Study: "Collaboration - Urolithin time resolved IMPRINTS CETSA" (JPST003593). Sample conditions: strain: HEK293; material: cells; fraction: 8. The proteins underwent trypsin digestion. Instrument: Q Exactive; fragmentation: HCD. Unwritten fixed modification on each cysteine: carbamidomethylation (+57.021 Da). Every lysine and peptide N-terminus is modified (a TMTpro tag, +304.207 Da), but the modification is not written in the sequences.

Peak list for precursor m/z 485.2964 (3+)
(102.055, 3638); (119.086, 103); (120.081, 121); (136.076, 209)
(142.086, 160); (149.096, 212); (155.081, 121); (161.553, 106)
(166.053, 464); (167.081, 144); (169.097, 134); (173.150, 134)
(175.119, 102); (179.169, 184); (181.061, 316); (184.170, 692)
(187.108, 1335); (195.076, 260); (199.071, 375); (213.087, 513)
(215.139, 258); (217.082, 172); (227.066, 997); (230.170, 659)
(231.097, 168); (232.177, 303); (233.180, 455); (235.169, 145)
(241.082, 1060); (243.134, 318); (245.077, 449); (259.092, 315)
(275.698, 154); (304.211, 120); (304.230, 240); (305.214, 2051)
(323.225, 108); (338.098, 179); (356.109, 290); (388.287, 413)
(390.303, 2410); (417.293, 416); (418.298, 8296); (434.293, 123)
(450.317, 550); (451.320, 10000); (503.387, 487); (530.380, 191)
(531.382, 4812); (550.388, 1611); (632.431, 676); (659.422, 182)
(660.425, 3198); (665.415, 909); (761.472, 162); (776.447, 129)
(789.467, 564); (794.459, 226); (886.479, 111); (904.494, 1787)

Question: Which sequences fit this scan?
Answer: LLEEDVK
Reliability: high
Next best: none close

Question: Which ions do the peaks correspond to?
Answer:
* 102.055 = immonium E
* 215.139 = internal-LE-CO
* 217.082 = internal-ED-CO
* 227.066 = internal-ED-H2O
* 231.097 = internal-EE-CO
* 241.082 = internal-EE-H2O
* 243.134 = internal-LE
* 245.077 = internal-ED
* 259.092 = internal-EE
* 275.698 = y2++
* 305.214 = whole tag
* 390.303 = a1+
* 418.298 = b1+
* 434.293 = y1-NH3+
* 451.320 = y1+
* 503.387 = a2+
* 531.382 = b2+
* 550.388 = y2+
* 632.431 = a3+
* 660.425 = b3+
* 665.415 = y3+
* 761.472 = a4+
* 776.447 = y4-H2O+
* 789.467 = b4+
* 794.459 = y4+
* 886.479 = b5-H2O+
* 904.494 = b5+

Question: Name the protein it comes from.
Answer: PRAME family member 13 (PRAMEF13, Q5VWM6), residues 305 to 311 (shared; other genes: 1).

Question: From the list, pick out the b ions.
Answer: b1, b2, b3, b4 and b5.